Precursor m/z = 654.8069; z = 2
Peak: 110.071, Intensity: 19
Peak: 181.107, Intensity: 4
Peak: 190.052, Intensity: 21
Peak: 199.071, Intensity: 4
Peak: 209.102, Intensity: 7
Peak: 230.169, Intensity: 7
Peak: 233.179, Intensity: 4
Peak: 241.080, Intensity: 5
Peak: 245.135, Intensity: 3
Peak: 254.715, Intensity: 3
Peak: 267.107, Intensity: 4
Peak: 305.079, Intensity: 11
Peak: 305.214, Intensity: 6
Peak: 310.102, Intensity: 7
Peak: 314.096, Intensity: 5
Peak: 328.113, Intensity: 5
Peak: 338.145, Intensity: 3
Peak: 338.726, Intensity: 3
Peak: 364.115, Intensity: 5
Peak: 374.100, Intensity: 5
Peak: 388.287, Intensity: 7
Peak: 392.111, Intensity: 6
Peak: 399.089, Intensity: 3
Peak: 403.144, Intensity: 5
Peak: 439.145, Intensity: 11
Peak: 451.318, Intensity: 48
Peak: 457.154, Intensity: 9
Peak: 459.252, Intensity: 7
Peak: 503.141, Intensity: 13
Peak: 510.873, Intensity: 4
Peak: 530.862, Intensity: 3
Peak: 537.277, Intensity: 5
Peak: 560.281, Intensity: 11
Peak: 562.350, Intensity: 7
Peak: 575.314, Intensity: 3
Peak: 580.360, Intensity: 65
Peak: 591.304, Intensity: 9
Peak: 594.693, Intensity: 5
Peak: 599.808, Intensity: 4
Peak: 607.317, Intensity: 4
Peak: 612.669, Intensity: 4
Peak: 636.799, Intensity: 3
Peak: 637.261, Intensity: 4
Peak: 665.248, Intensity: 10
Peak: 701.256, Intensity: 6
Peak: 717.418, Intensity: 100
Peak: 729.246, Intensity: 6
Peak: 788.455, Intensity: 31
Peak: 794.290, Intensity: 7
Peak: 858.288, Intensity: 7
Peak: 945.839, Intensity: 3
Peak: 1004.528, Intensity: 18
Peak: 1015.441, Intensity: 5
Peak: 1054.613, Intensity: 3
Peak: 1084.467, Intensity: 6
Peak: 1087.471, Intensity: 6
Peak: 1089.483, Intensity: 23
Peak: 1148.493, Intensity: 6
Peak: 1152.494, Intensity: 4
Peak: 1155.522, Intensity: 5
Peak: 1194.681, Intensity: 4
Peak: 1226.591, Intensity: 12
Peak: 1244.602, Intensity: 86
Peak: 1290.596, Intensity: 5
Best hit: [Acetyl]-M[Oxidation]DSEAHEK[TMTpro] [high]
Formula: C47[13C]7H86N12[15N]2O21S
Precursor error: +0.3 ppm
Intensity explained: 62%
Cleavages seen: 7 of 7
Protein match: Mitochondrial nicotinamide adenine dinucleotide transporter SLC25A51 (Slc25a51, Q5HZI9)
Protein positions: 2-9
Organism: Mus musculus
Observed mass: 1307.599 Da
Interpreted peaks: y3 717.418 | y2 580.360 | y1 451.318 | y4 788.455 | b1 190.052 | imm H 110.071 | y6 1004.528 | b4-H2O 503.141 | b2 305.079 | y7²⁺ 560.281 | b6-CH4SO 665.248 | b4-CH4SO 457.154 | y5²⁺ 459.252 | y2-H2O 562.350 | b7-CH4SO 794.290 | b7 858.288 | int. AH 209.102 | b3 392.111 | b6 729.246 | intact tag 305.214 | a6 701.256 | b3-H2O 374.100 | b2-CH4SO 241.080 | b3-CH4SO 328.113 | int. DSEA 403.144 | a3 364.115 | int. HE 267.107 | int. AH-CO 181.107 | int. EAH 338.145

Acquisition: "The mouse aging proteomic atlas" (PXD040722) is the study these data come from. In terms of species, the sample is from Mus musculus. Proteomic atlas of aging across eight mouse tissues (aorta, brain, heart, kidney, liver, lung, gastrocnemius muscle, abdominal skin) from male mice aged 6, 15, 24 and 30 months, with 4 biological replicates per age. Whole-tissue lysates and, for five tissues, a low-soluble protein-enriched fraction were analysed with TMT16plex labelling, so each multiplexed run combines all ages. Experimental condition: strain: C57BL/6J; genotype: wild type; mixed in run: ages 6, 15, 24 and 30 months. Enzymatic digestion was performed using trypsin. The spectra were recorded on Orbitrap Fusion Lumos.